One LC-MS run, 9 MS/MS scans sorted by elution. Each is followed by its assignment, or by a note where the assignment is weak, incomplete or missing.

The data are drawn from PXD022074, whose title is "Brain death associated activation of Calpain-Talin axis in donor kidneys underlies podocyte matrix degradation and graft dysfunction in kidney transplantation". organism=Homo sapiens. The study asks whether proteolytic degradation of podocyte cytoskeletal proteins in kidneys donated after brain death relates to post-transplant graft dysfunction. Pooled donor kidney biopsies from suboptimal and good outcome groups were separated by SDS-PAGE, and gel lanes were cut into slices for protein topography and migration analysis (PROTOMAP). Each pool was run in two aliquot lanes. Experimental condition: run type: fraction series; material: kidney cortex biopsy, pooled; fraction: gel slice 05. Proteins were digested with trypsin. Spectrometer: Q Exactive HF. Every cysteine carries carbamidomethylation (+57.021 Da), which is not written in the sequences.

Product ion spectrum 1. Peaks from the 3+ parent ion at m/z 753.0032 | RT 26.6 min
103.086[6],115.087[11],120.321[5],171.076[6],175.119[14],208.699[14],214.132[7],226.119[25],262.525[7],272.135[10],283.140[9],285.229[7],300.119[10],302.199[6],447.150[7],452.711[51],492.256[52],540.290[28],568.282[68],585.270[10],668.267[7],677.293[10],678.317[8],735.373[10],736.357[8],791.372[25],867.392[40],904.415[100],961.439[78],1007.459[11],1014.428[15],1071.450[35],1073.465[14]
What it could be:
1. RGP[Oxidation]P[Oxidation]GAP[Oxidation]GEM[Oxidation]GPQGP[Oxidation]P[Oxidation]GEP[Oxidation]GFR (prob. 70%)
2. other (prob. 30%)
Fragment ions: int GP[Oxidation] = 171.076 | y1 = 175.119 | b2 = 214.132 | int PQ = 226.119 | int GPQ = 283.140 | int P[Oxidation]GE = 300.119 | int P[Oxidation]GEM[Oxidation] = 447.150 | y8 2+ = 452.711 | y4 = 492.256 | a6 = 540.290 | b6 = 568.282 | y11-NH3 2+ = 585.270 | b14 2+ = 677.293 | y6 = 678.317 | y7 = 791.372 | b9 = 867.392 | y8 = 904.415 | y9 = 961.439 | b11-CH4SO = 1007.459 | b10 = 1014.428 | b11 = 1071.450

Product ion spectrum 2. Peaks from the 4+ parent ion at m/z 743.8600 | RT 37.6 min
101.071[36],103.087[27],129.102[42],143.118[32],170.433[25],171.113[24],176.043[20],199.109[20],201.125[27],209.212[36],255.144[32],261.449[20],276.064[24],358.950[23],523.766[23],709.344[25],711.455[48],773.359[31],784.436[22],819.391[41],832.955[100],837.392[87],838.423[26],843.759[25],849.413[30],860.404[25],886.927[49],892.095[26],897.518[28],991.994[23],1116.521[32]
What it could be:
1. GLQEAQLDDTKVQEGSQEEELRQANR at M+1 (prob. 35%)
2. GLQ[Deamidated]EAQLDDTKVQEGSQEEELRQANR (prob. 15%)
3. GLQEAQ[Deamidated]LDDTKVQEGSQEEELRQANR (prob. 15%)
4. other (prob. 35%)
Either deamidation, or the instrument picked a heavier isotope.
Fragment ions (first sequence): imm(Q) = 101.071 | a2 = 143.118 | b2 = 171.113 | y13 2+ = 773.359 | y14 2+ = 837.392 | y15 2+ = 886.927 | y19 2+ = 1116.521

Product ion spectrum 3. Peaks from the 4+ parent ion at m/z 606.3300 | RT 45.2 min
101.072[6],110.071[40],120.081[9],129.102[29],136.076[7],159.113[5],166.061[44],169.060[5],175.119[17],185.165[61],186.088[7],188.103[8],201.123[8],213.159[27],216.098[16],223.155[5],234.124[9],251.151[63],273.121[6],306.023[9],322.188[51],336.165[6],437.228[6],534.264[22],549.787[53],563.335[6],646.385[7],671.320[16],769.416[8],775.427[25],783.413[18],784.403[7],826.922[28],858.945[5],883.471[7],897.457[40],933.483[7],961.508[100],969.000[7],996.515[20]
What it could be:
1. IVANSANVN[Deamidated]GRENVVVIHPDFR at M+1 (prob. 60%)
2. IVANSANVNGREN[Deamidated]VVVIHPDFR at M+1 (prob. 25%)
Species: Homo sapiens
Fragment ions (first sequence): imm(H) = 110.071 | imm(F) = 120.081 | y1 = 175.119 | a2 = 185.165 | b2 = 213.159 | y2 = 322.188 | y5 2+ = 336.165 | y4 = 534.264 | y5 = 671.320 | b8 = 769.416 | y6 = 784.403 | y14 2+ = 826.922 | y7 = 883.471 | y16 2+ = 933.483 | y17 2+ = 969.000

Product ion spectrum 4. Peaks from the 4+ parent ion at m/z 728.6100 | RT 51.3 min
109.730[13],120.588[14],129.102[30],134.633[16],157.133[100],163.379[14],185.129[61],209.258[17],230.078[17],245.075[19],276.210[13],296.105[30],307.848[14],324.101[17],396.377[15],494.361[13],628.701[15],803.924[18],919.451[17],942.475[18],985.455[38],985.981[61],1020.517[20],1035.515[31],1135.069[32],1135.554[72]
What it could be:
1. IAGGDEVAEVSFEKETQEN[Deamidated]KLVCMVK (prob. 45%)
2. IAGGDEVAEVSFEKETQ[Deamidated]ENKLVCMVK (prob. 10%)
3. other (prob. 45%)
Same sequence; the site is what is uncertain.
Fragment ions (first sequence): y1-H2O = 129.102 | a2 = 157.133 | b2 = 185.129 | int GGD = 230.078 | int DE = 245.075 | y16 2+ = 985.981 | y17 2+ = 1035.515 | y19 2+ = 1135.554

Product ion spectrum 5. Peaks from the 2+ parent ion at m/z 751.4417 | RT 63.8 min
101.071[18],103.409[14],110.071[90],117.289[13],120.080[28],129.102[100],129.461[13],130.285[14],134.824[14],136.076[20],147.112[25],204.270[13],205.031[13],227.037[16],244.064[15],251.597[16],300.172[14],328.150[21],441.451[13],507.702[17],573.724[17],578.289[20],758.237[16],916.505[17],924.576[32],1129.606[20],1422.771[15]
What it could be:
1. [Acetyl]-IGDLHPQIVNLLK (prob. 35%)
2. other (prob. 65%)
Fragment ions: imm(Q) = 101.071 | imm(H) = 110.071 | y1-H2O = 129.102 | y1 = 147.112 | b3 = 328.150 | b5 = 578.289 | b8 = 916.505 | y8 = 924.576 | b10 = 1129.606

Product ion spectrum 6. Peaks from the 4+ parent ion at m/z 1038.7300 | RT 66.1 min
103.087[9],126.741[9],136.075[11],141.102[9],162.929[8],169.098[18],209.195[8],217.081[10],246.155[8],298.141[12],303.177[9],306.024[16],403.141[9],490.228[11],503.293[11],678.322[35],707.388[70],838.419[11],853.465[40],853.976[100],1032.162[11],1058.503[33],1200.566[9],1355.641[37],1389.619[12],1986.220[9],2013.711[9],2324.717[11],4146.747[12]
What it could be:
1. SEDAMTGDTDKYLGPQDLKELGDDSLPAEGYMGFSLGAR at M+2 (prob. 55%)
2. other (prob. 45%)
Fragment ions: imm(Y) = 136.075 | int PA-CO = 141.102 | int PA = 169.098 | b2 = 217.081 | y2 = 246.155 | int PAE = 298.141 | y3 = 303.177 | b4 = 403.141 | y5 = 503.293 | y13 2+ = 678.322 | y7 = 707.388 | y8 = 838.419 | y10 = 1058.503 | y13 = 1355.641 | b26-NH3 2+ = 1389.619

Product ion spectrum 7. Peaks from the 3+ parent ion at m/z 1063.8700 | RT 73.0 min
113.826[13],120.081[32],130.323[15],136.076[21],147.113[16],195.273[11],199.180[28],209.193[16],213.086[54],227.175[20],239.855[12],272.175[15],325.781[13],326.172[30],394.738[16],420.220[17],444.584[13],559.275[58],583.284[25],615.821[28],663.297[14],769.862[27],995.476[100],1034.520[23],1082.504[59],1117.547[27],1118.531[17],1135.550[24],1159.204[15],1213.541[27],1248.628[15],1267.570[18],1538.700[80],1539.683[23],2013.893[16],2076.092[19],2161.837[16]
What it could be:
1. ILSDEKNYATIVVGFPDLMSPSEVYSWK at M+1 (prob. 90%)
Backbone bonds with an ion: 11 of 27
Species: Homo sapiens
Fragment ions: imm(F) = 120.081 | imm(Y) = 136.076 | y1 = 147.113 | a2 = 199.180 | int PD = 213.086 | b2 = 227.175 | y3 = 420.220 | b10-H2O 2+ = 559.275 | y4 = 583.284 | b11-H2O 2+ = 615.821 | int PSEVYS = 663.297 | y13 2+ = 769.862 | y8 = 995.476 | b9 = 1034.520 | y9 = 1082.504 | b10-H2O = 1117.547 | b10-NH3 = 1118.531 | b10 = 1135.550 | y10 = 1213.541 | b11 = 1248.628 | y13 = 1538.700

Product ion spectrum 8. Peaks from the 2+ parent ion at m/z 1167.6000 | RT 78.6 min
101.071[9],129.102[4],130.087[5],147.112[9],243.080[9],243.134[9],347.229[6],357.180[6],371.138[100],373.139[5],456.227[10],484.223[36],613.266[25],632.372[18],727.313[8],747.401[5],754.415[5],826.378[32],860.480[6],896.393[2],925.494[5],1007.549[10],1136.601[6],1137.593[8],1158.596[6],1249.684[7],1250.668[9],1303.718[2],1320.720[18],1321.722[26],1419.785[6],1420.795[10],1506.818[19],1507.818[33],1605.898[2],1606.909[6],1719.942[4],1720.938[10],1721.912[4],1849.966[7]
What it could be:
1. ALGEDQVAETSAMSDVLKDILK at M+1 (prob. 45%)
2. TTPQQGASGPGRSPVGQARQPEK (prob. 20%)
3. other (prob. 35%)
The evidence is split between these peptides.
Fragment ions (first sequence): imm(Q) = 101.071 | y1-H2O = 129.102 | y1-NH3 = 130.087 | y1 = 147.112 | y16 2+ = 860.480 | b9-NH3 = 896.393 | precursor-NH3 2+ = 1158.596 | y13 = 1420.795 | y16 = 1719.942 | y16 isotope = 1720.938

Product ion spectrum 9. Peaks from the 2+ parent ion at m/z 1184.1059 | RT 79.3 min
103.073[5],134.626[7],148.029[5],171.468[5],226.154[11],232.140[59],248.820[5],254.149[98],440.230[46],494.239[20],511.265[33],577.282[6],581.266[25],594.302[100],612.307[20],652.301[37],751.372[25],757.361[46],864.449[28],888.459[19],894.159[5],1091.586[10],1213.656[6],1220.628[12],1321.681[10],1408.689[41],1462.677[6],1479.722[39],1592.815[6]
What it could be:
1. [Delta:H(2)C(2)]-LNWATYLASTENIIVASFDGR (prob. 90%)
Backbone bonds with an ion: 16 of 20
Species: Homo sapiens
Fragment ions: a2 = 226.154 | y2 = 232.140 | b2 = 254.149 | b3 = 440.230 | y4 = 494.239 | b4 = 511.265 | y5 = 581.266 | b5-H2O = 594.302 | b5 = 612.307 | y6 = 652.301 | y7 = 751.372 | b6-H2O = 757.361 | y8 = 864.449 | b7 = 888.459 | y10 = 1091.586 | y11 = 1220.628 | y12 = 1321.681 | y13 = 1408.689 | y14 = 1479.722 | y15 = 1592.815